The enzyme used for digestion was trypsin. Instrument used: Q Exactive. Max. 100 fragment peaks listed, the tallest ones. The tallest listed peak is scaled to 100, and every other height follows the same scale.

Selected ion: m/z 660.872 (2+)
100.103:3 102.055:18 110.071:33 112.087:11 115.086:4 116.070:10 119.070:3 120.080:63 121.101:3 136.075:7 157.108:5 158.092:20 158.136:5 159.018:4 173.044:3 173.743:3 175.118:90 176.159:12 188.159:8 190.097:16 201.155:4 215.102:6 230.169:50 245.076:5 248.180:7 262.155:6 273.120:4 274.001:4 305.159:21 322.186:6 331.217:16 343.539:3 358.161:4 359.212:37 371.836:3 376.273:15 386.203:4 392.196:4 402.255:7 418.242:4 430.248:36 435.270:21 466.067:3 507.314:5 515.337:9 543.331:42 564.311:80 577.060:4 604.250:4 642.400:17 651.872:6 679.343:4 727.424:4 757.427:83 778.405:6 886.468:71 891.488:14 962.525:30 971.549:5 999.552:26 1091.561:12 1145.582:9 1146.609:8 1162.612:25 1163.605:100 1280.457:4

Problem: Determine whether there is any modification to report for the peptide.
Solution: Yes. To be listed: a TMT 6/10/11-plex tag on the N-terminus.

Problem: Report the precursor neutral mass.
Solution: Mass (neutral) 1319.729 Da, computed as (m/z − 1.00728) × 2.

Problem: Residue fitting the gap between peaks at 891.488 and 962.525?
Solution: The peaks are 71.037 apart, matching alanine (A) with residue mass 71.037.

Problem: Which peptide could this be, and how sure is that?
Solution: (tmt)-EAIVDELFR
Confidence: secure, 99%
Could also be: n/a

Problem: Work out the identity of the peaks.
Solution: y1+ 175.118, b5+ 757.427, y4+ 564.311, b6+ 886.468, imm. F 120.080, tag ion 230.169, b3+ 543.331, b1+ 359.212, b2+ 430.248, y8+ 962.525, b7+ 999.552, y2-NH3+ 305.159, y3+ 435.270, y1-NH3+ 158.092, imm. E 102.055, b4+ 642.400, a1+ 331.217, y7+ 891.488, imm. R-NH3 112.087, a3+ 515.337, b8+ 1146.609, a2+ 402.255, y6+ 778.405, y2+ 322.186, int. VD 215.102, int. DE 245.076, y1-H2O+ 157.108, y5+ 679.343, int. DEL 358.161, y3-NH3+ 418.242

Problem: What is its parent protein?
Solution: Uncharacterized protein (NEMVEDRAFT_v1g205929, A7S2U5), residues 314 to 322.

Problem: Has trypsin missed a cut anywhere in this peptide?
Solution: There are none.